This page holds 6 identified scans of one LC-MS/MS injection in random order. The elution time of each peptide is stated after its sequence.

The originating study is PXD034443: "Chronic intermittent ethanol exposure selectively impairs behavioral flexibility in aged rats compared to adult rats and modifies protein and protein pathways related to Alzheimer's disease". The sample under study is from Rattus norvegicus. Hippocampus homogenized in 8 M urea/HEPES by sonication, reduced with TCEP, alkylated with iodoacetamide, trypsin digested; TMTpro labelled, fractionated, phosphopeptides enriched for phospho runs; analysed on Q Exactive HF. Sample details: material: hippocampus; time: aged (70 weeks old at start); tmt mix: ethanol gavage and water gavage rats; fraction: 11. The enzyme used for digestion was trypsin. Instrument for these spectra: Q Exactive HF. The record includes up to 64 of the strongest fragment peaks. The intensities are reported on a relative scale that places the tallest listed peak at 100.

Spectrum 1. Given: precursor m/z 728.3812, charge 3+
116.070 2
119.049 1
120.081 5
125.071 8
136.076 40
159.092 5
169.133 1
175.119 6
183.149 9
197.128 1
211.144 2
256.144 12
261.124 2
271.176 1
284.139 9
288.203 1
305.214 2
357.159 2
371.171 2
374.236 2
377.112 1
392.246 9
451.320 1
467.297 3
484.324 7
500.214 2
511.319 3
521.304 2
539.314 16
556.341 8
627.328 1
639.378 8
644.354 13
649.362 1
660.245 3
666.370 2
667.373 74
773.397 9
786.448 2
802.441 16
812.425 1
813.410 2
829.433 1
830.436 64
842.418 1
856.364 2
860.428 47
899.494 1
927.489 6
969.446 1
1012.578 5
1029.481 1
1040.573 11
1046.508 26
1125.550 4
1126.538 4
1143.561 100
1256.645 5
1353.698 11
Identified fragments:
m/z 175.119: y1 +R
m/z 288.203: y2 +I
m/z 484.324: y4 +PV
m/z 644.354: y5 +C[+57.0215]
m/z 773.397: y6 +E
m/z 860.428: y7 +S
m/z 1046.508: y8 +W
m/z 1143.561: y9 +P
m/z 1256.645: y10 +L
m/z 1353.698: y11 +P
m/z 392.246: b1 +[+304.2071]-S
m/z 539.314: b2 +F
m/z 667.373: b3 +Q
m/z 830.436: b4 +Y
m/z 927.489: b5 +P
m/z 1040.573: b6 +L
m/z 271.176: y2-NH3
m/z 467.297: y4-NH3
m/z 627.328: y5-NH3
m/z 842.418: y7-H2O
m/z 1029.481: y8-NH3
m/z 1125.550: y9-H2O
m/z 1126.538: y9-NH3
m/z 521.304: b2-H2O
m/z 649.362: b3-H2O
m/z 812.425: b4-H2O
m/z 813.410: b4-NH3
m/z 511.319: a2
m/z 639.378: a3
m/z 802.441: a4
m/z 899.494: a5
m/z 1012.578: a6
m/z 169.133: int. PV-CO
m/z 183.149: int. PL-CO
m/z 197.128: int. PV
m/z 211.144: int. PL
m/z 256.144: int. PW-CO
m/z 261.124: int. YP
m/z 284.139: int. PW
m/z 357.159: int. C[+57.0215]PV
m/z 371.171: int. PWS
m/z 377.112: int. SEC[+57.0215]
m/z 500.214: int. PWSE
m/z 660.245: int. PWSEC[+57.0215]
m/z 120.081: immonium F
m/z 136.076: immonium Y
m/z 159.092: immonium W
m/z 305.214: whole tag
ID: [+304.2071]-SFQYPLPWSEC[+57.0215]PVIR (confidence 99%)
RT (min): 89.5

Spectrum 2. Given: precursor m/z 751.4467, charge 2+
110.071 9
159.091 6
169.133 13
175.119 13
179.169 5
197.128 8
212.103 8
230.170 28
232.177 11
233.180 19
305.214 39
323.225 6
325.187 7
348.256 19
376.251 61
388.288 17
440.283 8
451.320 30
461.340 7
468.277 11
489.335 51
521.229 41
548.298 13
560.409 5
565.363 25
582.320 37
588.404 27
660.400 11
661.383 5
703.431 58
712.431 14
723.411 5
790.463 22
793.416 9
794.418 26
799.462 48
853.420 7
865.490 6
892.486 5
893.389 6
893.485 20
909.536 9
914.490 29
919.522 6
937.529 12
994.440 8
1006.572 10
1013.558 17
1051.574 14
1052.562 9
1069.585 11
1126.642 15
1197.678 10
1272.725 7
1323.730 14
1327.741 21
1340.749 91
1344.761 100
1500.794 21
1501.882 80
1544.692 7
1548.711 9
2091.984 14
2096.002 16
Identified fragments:
m/z 451.320: y1 +K[+304.2071]
m/z 565.363: y2 +N
m/z 712.431: y3 +F
m/z 799.462: y4 +S
m/z 914.490: y5 +D
m/z 1013.558: y6 +V
m/z 1126.642: y7 +L
m/z 376.251: b1 +[+304.2071]-A
m/z 489.335: b2 +L
m/z 588.404: b3 +V
m/z 703.431: b4 +D
m/z 790.463: b5 +S
m/z 937.529: b6 +F
m/z 1051.574: b7 +N
m/z 919.522: b6-H2O
m/z 348.256: a1
m/z 461.340: a2
m/z 560.409: a3
m/z 909.536: a6
m/z 1501.882: parent
m/z 305.214: whole tag
ID: [+304.2071]-ALVDSFNK[+304.2071] (confidence 99%)
RT (min): 63.6

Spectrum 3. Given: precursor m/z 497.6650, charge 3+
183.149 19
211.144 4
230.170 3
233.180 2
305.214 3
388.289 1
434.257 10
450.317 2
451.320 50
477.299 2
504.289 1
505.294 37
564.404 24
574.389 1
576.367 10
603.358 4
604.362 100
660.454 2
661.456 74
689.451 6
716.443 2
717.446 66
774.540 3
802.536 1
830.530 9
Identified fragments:
m/z 451.320: y1 +K[+304.2071]
m/z 564.404: y2 +I
m/z 661.456: y3 +P
m/z 774.540: y4 +L
m/z 434.257: b1 +[+304.2071]-E
m/z 505.294: b2 +A
m/z 604.362: b3 +V
m/z 717.446: b4 +I
m/z 830.530: b5 +L
m/z 477.299: a2
m/z 576.367: a3
m/z 689.451: a4
m/z 802.536: a5
m/z 183.149: int. LP-CO
m/z 211.144: int. LP
m/z 305.214: whole tag
ID: [+304.2071]-EAVILPIK[+304.2071] (confidence 99%)
RT (min): 77.7

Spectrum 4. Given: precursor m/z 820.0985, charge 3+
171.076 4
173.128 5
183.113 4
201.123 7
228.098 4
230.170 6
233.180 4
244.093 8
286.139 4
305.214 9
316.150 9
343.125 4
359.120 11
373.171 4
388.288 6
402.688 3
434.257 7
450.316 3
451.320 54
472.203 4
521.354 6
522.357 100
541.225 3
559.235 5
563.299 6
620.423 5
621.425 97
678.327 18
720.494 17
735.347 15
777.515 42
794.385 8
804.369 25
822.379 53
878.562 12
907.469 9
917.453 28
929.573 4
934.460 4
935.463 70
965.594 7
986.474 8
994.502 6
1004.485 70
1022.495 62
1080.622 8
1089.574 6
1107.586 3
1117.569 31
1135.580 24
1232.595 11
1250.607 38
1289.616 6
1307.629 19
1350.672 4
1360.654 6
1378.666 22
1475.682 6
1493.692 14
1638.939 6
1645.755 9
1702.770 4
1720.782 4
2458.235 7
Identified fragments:
m/z 451.320: y1 +K[+304.2071]
m/z 522.357: y2 +A
m/z 621.425: y3 +V
m/z 720.494: y4 +V
m/z 777.515: y5 +G
m/z 878.562: y6 +T
m/z 965.594: y7 +S
m/z 1080.622: y8 +D
m/z 434.257: b1 +[+304.2071]-E
m/z 563.299: b2 +E
m/z 678.327: b3 +D
m/z 735.347: b4 +G
m/z 822.379: b5 +S
m/z 935.463: b6 +L
m/z 1022.495: b7 +S
m/z 1135.580: b8 +L
m/z 1250.607: b9 +D
m/z 1307.629: b10 +G
m/z 1378.666: b11 +A
m/z 1493.692: b12 +D
m/z 804.369: b5-H2O
m/z 917.453: b6-H2O
m/z 1004.485: b7-H2O
m/z 1117.569: b8-H2O
m/z 1232.595: b9-H2O
m/z 1289.616: b10-H2O
m/z 1360.654: b11-H2O
m/z 1475.682: b12-H2O
m/z 1720.782: b15-H2O
m/z 794.385: a5
m/z 907.469: a6
m/z 994.502: a7
m/z 1107.586: a8
m/z 1350.672: a11
m/z 173.128: int. SL-CO
m/z 183.113: int. SL-H2O
m/z 201.123: int. SL
m/z 244.093: int. DGA
m/z 286.139: int. LDG
m/z 316.150: int. SLD
m/z 359.120: int. DGAD
m/z 373.171: int. DGSL
m/z 305.214: whole tag
ID: [+304.2071]-EEDGSLSLDGADSTGVVAK[+304.2071] (confidence 99%)
RT (min): 67.4

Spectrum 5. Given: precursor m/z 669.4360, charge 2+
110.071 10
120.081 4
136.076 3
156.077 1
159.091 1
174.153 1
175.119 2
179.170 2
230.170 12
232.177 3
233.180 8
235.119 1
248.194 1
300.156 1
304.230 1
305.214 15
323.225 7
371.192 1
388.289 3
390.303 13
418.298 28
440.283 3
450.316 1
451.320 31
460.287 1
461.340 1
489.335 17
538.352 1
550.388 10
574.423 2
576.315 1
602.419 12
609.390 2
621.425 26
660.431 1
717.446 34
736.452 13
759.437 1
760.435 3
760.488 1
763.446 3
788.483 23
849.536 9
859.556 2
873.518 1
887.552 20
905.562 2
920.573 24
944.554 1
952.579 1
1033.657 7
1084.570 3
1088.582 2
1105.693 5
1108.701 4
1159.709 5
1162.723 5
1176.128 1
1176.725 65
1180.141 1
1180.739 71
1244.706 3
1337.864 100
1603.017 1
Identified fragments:
m/z 451.320: y1 +K[+304.2071]
m/z 550.388: y2 +V
m/z 736.452: y4 +EG
m/z 849.536: y5 +L
m/z 920.573: y6 +A
m/z 418.298: b1 +[+304.2071]-L
m/z 489.335: b2 +A
m/z 602.419: b3 +L
m/z 788.483: b5 +EG
m/z 887.552: b6 +V
m/z 390.303: a1
m/z 461.340: a2
m/z 574.423: a3
m/z 760.488: a5
m/z 859.556: a6
m/z 660.431: parent-H2O++
m/z 1337.864: parent
m/z 300.156: int. LEG
m/z 371.192: int. ALEG
m/z 305.214: whole tag
ID: [+304.2071]-LALEGVK[+304.2071] (confidence 90%)
RT (min): 65.5

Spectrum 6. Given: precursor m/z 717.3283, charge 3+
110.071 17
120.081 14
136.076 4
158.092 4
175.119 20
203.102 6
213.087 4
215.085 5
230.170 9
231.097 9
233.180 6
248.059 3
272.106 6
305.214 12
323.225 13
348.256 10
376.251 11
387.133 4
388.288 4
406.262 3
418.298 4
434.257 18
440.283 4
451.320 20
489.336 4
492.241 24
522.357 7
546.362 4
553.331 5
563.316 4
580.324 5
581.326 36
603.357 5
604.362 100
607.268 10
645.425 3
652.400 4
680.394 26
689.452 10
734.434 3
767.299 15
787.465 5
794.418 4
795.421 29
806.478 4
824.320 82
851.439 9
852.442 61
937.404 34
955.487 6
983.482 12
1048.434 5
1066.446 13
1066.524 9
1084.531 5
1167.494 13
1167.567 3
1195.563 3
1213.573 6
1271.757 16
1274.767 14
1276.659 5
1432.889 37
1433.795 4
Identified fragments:
m/z 175.119: y1 +R
m/z 492.241: y4 +STE
m/z 607.268: y5 +D
m/z 767.299: y6 +C[+57.0215]
m/z 824.320: y7 +G
m/z 937.404: y8 +L
m/z 1066.446: y9 +E
m/z 1167.494: y10 +T
m/z 434.257: b1 +[+304.2071]-E
m/z 581.326: b2 +F
m/z 680.394: b3 +V
m/z 795.421: b4 +D
m/z 852.442: b5 +G
m/z 983.482: b6 +M
m/z 1084.531: b7 +T
m/z 1213.573: b8 +E
m/z 158.092: y1-NH3
m/z 1048.434: y9-H2O
m/z 563.316: b2-H2O
m/z 1066.524: b7-H2O
m/z 1195.563: b8-H2O
m/z 406.262: a1
m/z 553.331: a2
m/z 652.400: a3
m/z 955.487: a6
m/z 203.102: int. TE-CO
m/z 213.087: int. TE-H2O
m/z 231.097: int. TE
m/z 120.081: immonium F
m/z 305.214: whole tag
ID: [+304.2071]-EFVDGMTELGC[+57.0215]DSTER (confidence 99%)
RT (min): 70.2